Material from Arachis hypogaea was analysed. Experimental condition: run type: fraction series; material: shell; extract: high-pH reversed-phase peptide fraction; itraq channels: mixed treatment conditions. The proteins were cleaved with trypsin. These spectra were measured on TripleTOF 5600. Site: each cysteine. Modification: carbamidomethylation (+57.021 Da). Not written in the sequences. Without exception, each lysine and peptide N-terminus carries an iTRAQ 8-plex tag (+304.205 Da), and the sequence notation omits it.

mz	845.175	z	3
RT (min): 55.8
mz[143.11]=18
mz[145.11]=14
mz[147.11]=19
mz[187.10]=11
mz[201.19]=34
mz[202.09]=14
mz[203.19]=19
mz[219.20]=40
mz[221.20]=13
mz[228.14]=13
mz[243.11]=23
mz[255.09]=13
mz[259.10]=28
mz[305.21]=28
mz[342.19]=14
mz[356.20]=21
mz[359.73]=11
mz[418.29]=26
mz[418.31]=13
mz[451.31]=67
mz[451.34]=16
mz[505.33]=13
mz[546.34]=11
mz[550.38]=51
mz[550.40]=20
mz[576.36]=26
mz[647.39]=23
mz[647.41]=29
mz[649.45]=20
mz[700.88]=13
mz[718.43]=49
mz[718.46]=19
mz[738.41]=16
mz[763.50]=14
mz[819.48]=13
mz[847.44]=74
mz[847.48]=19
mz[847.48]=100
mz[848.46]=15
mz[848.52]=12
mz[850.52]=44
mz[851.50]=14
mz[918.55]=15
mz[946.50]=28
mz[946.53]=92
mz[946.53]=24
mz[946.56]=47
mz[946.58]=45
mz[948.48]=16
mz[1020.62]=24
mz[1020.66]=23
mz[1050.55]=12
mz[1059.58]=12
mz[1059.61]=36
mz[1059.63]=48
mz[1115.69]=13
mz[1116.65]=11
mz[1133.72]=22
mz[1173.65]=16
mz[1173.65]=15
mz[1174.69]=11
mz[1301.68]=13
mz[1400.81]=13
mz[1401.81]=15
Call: LSAAAEVIGGQVLGISNVVK - very high
Matched intensity: 46%
Backbone bonds with an ion: 17 of 19
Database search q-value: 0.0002
Order not fixed by the main ion series: Q11-V12, G14-I15
Marked peaks: b6 847.48, y1 451.31, y2 550.38, b5 718.43, b8 1059.63, b7 946.56, y6-NH3 946.58, y5 850.52, b4 647.41, whole tag 305.21, b3 576.36, b1 418.29, y7 1020.62, y8 1133.72, y3 649.45, b12+i 1401.81, b10 1173.65, a7 918.55, y4 763.50, b12 1400.81, b2 505.33, y8-H2O 1115.69, b9 1116.65